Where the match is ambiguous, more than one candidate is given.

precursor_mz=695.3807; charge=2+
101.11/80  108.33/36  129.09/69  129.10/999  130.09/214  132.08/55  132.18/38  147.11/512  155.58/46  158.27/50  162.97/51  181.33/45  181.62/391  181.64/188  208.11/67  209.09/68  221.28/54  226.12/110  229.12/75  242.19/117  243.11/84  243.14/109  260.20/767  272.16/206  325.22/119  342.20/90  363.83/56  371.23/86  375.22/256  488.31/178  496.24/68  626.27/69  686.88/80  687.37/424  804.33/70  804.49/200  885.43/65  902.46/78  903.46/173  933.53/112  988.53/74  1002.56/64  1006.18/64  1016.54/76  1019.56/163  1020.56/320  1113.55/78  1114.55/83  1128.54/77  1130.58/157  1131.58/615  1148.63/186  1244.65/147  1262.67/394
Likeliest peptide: KNQSETTLLDLK (confident)
Chemical formula: C59H104N16O22
Monoisotopic mass: 1388.7511 Da
Matched intensity: 47%
Cleavage: one end was not made by the enzyme
Assigned peaks: a1 101.11; y1-H2O 129.10; y1-NH3 130.09; y1 147.11; b2-NH3 226.12; y2-H2O 242.19; b2 243.14; y2 260.20; int LLD 342.20; y3 375.22; y4 488.31; parent-NH3++ 686.88; b8-NH3 885.43; b8 902.46; y9 1019.56; b10-NH3 1113.55; b10-NH3 isotope 1114.55; b10 1130.58; y11-NH3 1244.65

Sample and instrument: The sample was sourced from Arabidopsis thaliana. Conditions of this sample: genotype: DCS2 overexpression (YFP tag); treatment: immunoprecipitation bait DCS2 (YFP tag). Digest: trypsin. Setup: Orbitrap Fusion, HCD.